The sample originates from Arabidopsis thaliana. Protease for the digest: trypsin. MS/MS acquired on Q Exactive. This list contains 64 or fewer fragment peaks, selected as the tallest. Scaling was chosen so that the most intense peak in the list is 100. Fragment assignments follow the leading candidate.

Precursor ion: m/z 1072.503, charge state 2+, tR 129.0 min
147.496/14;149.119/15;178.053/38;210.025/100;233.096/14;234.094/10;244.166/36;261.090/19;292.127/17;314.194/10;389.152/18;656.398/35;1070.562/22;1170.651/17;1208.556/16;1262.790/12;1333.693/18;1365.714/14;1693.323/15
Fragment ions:
  233.10 a2
  244.17 y2
  261.09 b2
  389.15 int MEQ
  656.40 y6
  1070.56 y10
Leading candidate: EMMEQYYVGEIDPTTIPK
Confidence in the match: 60%
Not ruled out: n/a
Observed mass: 2142.991 Da